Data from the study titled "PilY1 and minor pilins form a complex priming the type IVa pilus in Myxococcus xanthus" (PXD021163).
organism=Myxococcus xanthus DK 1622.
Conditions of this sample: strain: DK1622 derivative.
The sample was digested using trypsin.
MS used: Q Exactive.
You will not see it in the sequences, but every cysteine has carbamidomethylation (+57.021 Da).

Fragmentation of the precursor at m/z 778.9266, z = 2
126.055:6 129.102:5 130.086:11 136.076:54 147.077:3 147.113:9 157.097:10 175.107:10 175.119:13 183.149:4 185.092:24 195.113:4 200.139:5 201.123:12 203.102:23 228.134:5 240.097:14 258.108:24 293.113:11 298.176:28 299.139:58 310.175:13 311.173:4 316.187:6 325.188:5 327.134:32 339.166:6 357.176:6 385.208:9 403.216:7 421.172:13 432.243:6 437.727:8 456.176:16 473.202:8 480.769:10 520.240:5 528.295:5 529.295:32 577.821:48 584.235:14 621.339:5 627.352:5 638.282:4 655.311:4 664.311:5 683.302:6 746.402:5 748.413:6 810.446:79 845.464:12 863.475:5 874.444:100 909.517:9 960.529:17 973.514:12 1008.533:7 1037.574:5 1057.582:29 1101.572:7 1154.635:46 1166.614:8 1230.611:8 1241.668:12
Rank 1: TTLSPPPHVFAVYK - high, 99%
Modified residues: none
Elemental formula: C75H113N17O19
Precursor error: -0.8 ppm
Explained intensity: 45%
Bonds covered: 9 of 13
Species: Myxococcus xanthus
Peaks accounted for: 147.113 y1; 310.175 y2; 627.352 y5; 863.475 y7; 432.243 y7++; 960.529 y8; 480.769 y8++; 1057.582 y9; 529.295 y9++; 1154.635 y10; 577.821 y10++; 1241.668 y11; 621.339 y11++; 203.102 b2; 316.187 b3; 403.216 b4; 129.102 y1-H2O; 130.086 y1-NH3; 185.092 b2-H2O; 298.176 b3-H2O; 385.208 b4-H2O; 175.107 a2; 195.113 int. PP; 201.123 int. LS; 528.295 int. PPPHV; 136.076 imm(Y)
Likely co-fragmented peptide: YYEQVPLNLM[Oxidation]DR (2+), giving 175.119 y1; 327.134 b2; 456.176 b3; 584.235 b4; 664.311 y5; 683.302 b5; 874.444 y7; 973.514 y8; 1101.572 y9; 1230.611 y10